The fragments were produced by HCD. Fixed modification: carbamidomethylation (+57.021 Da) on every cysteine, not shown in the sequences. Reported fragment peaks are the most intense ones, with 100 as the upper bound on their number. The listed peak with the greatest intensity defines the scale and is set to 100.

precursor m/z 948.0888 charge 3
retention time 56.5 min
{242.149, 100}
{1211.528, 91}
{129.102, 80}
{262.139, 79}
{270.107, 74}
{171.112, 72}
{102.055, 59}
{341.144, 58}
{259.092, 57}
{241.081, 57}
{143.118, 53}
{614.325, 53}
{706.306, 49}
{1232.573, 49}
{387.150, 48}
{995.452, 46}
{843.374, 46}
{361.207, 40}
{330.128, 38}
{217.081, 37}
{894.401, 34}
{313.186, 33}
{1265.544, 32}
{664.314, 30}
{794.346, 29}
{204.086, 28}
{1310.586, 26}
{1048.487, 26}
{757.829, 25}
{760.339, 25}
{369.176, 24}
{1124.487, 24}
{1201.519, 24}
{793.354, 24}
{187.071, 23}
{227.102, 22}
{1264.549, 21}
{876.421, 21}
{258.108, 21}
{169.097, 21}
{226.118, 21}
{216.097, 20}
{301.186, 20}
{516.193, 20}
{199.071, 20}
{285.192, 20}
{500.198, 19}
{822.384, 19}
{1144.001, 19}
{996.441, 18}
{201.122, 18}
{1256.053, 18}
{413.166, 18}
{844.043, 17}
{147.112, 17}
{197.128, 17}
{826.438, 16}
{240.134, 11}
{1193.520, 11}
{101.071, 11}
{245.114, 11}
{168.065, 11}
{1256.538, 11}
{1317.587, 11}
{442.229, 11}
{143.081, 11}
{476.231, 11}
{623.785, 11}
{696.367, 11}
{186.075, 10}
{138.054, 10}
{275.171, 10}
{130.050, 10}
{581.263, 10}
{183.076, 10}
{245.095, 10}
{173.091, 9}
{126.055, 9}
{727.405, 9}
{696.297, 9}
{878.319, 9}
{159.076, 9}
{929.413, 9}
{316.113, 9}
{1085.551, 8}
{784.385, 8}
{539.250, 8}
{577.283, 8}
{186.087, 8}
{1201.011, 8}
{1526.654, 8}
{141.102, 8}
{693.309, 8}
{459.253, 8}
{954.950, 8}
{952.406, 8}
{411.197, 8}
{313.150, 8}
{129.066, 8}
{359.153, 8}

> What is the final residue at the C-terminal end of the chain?
Aspartate, written D.

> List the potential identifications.
GLAAEDSGGDSKDLSEVSETTESTDVKD (prob. 99%)

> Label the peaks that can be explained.
  102.055 immonium E
  143.118 a2
  171.112 b2
  242.149 b3
  245.114 y2-NH3
  262.139 y2
  285.192 a4
  313.186 b4
  316.113 internal AED
  361.207 y3
  387.150 internal AAED
  442.229 b5
  476.231 y4
  539.250 b6-H2O
  577.283 y5
  664.314 y6
  693.309 b15-H2O++
  757.829 b16-H2O++
  793.354 y7
  894.401 y8
  995.452 y9
  1124.487 y10
  1193.520 y11-H2O
  1201.011 y23++
  1211.528 y11
  1256.538 y24-H2O++
  1265.544 y24++
  1310.586 y12
  1526.654 y14

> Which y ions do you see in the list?
y2, y3, y4, y5, y6, y7, y8, y9, y10, y11, y12, y14, y23 and y24.

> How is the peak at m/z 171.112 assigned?
The m/z 171.112 peak is b2, meaning the first 2 residues (GL), charge 1+.